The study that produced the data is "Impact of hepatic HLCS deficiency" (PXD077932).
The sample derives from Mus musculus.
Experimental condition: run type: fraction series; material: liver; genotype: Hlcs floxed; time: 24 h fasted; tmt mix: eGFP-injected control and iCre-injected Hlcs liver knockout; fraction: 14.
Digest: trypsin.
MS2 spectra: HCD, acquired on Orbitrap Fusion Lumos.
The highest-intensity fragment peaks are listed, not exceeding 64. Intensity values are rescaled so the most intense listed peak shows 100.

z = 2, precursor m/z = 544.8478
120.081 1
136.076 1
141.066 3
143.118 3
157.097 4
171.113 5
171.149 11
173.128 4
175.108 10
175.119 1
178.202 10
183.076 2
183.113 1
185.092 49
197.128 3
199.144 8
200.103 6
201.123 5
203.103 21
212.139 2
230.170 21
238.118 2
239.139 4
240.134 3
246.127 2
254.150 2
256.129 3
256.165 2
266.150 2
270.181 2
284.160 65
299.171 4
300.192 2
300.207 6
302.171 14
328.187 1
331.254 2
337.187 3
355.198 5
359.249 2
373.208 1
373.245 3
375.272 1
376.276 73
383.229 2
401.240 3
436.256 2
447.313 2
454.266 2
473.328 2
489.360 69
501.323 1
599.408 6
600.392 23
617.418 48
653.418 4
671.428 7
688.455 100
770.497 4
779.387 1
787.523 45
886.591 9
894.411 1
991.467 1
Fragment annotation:
y1: 376.276
y2: 489.360
y3: 617.418
y4: 688.455
y5: 787.523
y6: 886.591
b2: 203.103
b3: 302.171
b4: 401.240
y1-17: 359.249
y3-18: 599.408
y3-17: 600.392
y4-17: 671.428
y5-17: 770.497
b2-18: 185.092
b3-18: 284.160
b4-18: 383.229
b5-18: 454.266
a2: 175.108
a4: 373.245
int. VA-28: 143.118
int. VA: 171.113
int. VV-28: 171.149
int. TV-28: 173.128
int. TV-18: 183.113
int. VV: 199.144
int. AQ: 200.103
int. TV: 201.123
int. VVA: 270.181
int. VAQ: 299.171
int. TVV: 300.192
intact tag: 230.170
Candidate: TTVVAQLK(tmt)
Estimated confidence: 99%
Mods: a TMT 6/10/11-plex tag on K8
Precursor mass error: +0.6 ppm
Cleavages seen: 6 of 7
Protein match: Eukaryotic translation initiation factor 3 subunit E (Eif3e, P60229)
Protein positions: 75-82
Taxon: Mus musculus